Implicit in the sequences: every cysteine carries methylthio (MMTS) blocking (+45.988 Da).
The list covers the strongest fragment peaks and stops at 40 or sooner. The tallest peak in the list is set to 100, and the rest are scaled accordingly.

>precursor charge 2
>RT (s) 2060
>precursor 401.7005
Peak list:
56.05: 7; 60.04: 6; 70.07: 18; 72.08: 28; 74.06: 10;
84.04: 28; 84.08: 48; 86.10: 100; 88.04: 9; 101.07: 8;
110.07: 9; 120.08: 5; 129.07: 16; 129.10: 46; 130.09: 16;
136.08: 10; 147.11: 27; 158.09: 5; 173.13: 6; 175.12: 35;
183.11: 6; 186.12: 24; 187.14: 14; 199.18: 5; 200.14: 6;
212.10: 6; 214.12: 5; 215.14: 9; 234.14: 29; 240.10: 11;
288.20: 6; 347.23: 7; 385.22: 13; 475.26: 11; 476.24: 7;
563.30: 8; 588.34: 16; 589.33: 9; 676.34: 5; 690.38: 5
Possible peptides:
1. [Gln->pyro-Glu]-QQDTLSK - 0.99
Chemical formula: C33H55N9O14
Calculated mass: 801.3868 Da
Precursor error: -0.5 ppm
Bond coverage: 4 of 6
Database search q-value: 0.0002
Protein match: Uncharacterized protein YMR160W (YMR160W, Q03823)
Location: 431-437
Observed mass: 801.386 Da
Fragment assignments:
- imm L/I, 86.10
- imm K-17, 84.08
- y1-18, 129.10
- y2, 234.14
- a1, 84.04
- y1, 147.11
- y1-17, 130.09
- b2, 240.10
- imm T, 74.06
- imm D, 88.04
- imm Q, 101.07
- y5, 563.30
- y3, 347.23
- imm S, 60.04
- a2, 212.10

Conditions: Organism(s): Saccharomyces cerevisiae. Sample conditions: material: whole cell lysate, affinity pulldown eluate; medium: YPD; time: mid-exponential phase. Proteins were proteolysed with trypsin. Mass spectrometer used: Q Exactive.